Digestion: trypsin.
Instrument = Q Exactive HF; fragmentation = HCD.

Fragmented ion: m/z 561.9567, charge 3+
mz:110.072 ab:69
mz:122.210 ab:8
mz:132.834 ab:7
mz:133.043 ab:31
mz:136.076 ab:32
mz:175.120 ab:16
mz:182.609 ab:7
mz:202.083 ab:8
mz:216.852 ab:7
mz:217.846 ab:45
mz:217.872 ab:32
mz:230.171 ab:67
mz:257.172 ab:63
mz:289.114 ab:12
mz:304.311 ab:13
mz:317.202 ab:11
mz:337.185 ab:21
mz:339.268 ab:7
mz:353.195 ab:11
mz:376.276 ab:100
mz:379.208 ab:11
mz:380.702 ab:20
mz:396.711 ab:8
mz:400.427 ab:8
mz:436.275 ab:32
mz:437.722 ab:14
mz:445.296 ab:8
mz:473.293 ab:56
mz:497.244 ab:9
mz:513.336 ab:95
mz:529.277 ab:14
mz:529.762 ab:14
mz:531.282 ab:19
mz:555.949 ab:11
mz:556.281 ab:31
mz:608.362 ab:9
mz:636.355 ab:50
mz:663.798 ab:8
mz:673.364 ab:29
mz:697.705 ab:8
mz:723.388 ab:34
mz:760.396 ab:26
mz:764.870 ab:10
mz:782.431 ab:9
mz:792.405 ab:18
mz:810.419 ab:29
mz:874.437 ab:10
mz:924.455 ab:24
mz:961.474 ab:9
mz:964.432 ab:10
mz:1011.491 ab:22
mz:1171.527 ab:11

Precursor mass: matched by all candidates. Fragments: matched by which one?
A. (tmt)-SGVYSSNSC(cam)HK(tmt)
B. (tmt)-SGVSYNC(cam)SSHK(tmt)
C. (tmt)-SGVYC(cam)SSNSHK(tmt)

A - (tmt)-SGVYSSNSC(cam)HK(tmt).

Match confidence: very high, 99%
Marked peaks: 110.07 -> immonium H; 133.04 -> immonium C(cam); 136.08 -> immonium Y; 202.08 -> SN internal; 230.17 -> whole tag; 257.17 -> y2^2+; 289.11 -> SSN internal; 317.20 -> b1; 337.19 -> y3^2+; 376.28 -> y1; 380.70 -> y4^2+; 437.72 -> y5^2+; 445.30 -> a3; 473.29 -> b3; 513.34 -> y2; 555.95 -> p-H2O^3+; 556.28 -> p-NH3^3+; 608.36 -> a4; 636.36 -> b4; 673.36 -> y3; 723.39 -> b5; 760.40 -> y4; 792.41 -> b6-H2O; 810.42 -> b6; 874.44 -> y5; 924.46 -> b7; 961.47 -> y6; 1011.49 -> b8; 1171.53 -> b9